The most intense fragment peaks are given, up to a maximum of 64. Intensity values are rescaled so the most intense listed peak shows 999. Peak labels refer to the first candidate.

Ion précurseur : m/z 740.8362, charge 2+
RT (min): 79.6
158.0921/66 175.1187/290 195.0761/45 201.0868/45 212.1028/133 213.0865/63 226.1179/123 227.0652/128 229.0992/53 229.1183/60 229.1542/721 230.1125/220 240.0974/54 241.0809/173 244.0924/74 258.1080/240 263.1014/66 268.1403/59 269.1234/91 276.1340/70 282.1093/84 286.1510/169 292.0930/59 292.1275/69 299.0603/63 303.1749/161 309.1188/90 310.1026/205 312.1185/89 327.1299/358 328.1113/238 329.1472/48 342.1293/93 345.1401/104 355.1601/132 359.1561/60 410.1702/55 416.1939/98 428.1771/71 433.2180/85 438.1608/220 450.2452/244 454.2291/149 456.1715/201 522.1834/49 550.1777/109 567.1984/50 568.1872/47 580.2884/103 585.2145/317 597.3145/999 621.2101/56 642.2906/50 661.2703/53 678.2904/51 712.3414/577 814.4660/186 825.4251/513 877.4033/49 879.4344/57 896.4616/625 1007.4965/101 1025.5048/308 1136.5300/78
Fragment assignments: 175.1187 = y1 +R; 303.1749 = y2 +Q; 450.2452 = y3 +F; 597.3145 = y4 +F; 712.3414 = y5 +D; 825.4251 = y6 +L; 896.4616 = y7 +A; 1025.5048 = y8 +E; 227.0652 = b2 +(-17.03)-QD; 328.1113 = b3 +T; 456.1715 = b4 +Q; 585.2145 = b5 +E; 158.0921 = y1-17; 286.1510 = y2-17; 433.2180 = y3-17; 580.2884 = y4-17; 879.4344 = y7-17; 1007.4965 = y8-18; 1136.5300 = y9-17; 310.1026 = b3-18; 438.1608 = b4-18; 567.1984 = b5-18; 568.1872 = b5-17; 428.1771 = a4; 201.0868 = EA internal; 212.1028 = TQ-18 internal; 229.1183 = LD internal; 230.1125 = TQ internal; 240.0974 = QE-18 internal; 258.1080 = QE internal; 263.1014 = DF internal; 276.1340 = FQ internal; 327.1299 = DTQ-18 internal; 329.1472 = QEA internal; 345.1401 = DTQ internal; 359.1561 = TQE internal; 410.1702 = DFF internal
Match: (-17.03)-QDTQEALDFFQR (prob. 99%)
Calculated mass: 1479.6630 Da | Matched intensity: 72% | Backbone bonds with an ion: 10 of 11 | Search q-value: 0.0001 | Organism: Madurella mycetomatis | Observed mass: 1479.658 Da | Order taken from the database: Q1-D2

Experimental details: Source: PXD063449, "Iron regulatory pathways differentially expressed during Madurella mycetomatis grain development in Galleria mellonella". The sample material stems from Madurella mycetomatis. Sample conditions: strain: MM55; material: mycelia; treatment: iron limitation; time: 7 days; medium: iron-deplete yeast nitrogen base with glucose and glutamine, pH 6.5; extract: SDS lysate, FASP tryptic digest. The peptides come from proteins digested with trypsin. How were the spectra acquired? On Q Exactive, using HCD.